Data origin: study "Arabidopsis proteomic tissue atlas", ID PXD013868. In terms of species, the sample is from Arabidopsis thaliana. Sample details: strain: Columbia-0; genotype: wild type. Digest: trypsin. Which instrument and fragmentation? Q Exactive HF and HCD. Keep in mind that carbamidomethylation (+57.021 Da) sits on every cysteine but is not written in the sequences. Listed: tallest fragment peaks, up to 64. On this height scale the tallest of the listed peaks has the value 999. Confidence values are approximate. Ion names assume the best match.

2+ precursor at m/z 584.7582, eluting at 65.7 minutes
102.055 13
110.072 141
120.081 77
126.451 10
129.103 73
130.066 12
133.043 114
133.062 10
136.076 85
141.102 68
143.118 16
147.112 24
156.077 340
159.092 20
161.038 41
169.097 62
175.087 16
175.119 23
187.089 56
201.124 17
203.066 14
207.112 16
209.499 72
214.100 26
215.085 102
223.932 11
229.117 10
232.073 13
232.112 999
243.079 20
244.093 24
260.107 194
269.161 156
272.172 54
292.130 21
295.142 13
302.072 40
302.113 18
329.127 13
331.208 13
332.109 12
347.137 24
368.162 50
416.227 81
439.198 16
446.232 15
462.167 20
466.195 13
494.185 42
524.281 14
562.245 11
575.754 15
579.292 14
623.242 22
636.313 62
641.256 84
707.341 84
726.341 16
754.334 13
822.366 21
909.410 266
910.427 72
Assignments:
- imm(H), 110.072
- imm(F), 120.081
- a1, 133.043
- imm(Y), 136.076
- y1, 156.077
- internal SD, 203.066
- a2, 232.112
- internal DAG, 244.093
- b2, 260.107
- y2, 269.161
- internal AGY, 292.130
- b3-H2O, 329.127
- b3, 347.137
- internal GYF, 368.162
- y3, 416.227
- internal AGYF, 439.198
- b4, 462.167
- precursor-H2O++, 575.754
- y4, 579.292
- y5, 636.313
- y8, 909.410
Best hit: CVSDAGYFIH
Estimated confidence: 99%
Modifications: only the fixed ones | Molecular formula: C52H73N13O16S | Calculated monoisotopic mass: 1167.5019 Da | Precursor mass error: -0.0 ppm | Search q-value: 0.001 | Measured neutral mass: 1167.502 Da | Peptide ends: one end was not made by the enzyme